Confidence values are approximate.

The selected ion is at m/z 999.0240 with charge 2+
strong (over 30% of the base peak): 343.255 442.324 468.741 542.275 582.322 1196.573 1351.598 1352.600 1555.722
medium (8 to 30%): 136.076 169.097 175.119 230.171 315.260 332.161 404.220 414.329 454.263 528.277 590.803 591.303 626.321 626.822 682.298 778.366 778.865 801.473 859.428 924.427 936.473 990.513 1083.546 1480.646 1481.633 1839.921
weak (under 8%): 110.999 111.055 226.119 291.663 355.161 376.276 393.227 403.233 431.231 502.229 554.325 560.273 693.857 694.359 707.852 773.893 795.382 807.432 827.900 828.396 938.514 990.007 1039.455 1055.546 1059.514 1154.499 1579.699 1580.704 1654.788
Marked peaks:
- 136.076: imm Y
- 175.119: y1
- 230.171: cleaved tag
- 315.260: a1
- 343.255: b1
- 414.329: a2
- 442.324: b2
- 773.893: b12^2+
- 778.366: y13^2+
- 778.865: y13^2+ isotope
- 801.473: b5
- 827.900: y14^2+
- 828.396: y14^2+ isotope
- 859.428: y7
- 990.513: precursor-17^2+
- 1059.514: y9
- 1196.573: y10
- 1555.722: y13
- 1654.788: y14
Sequences that fit:
- [TMT6plex]-LVPFDHAESTYGLYR - confident
PTMs: a TMT 6/10/11-plex tag on the N-terminus | Monoisotopic mass: 1996.0257 Da | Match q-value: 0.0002

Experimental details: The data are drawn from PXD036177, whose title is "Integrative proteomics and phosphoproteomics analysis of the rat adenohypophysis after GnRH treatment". The specimen is from Rattus norvegicus. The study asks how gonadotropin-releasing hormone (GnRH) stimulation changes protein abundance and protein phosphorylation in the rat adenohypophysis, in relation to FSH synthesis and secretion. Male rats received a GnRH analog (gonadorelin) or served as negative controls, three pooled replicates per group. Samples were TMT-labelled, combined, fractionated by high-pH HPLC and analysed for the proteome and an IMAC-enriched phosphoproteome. Sample details: material: adenohypophysis; multiplexed conditions: negative control and GnRH (gonadorelin) treated. The enzyme used for digestion was trypsin. Instrument: Q Exactive HF, HCD.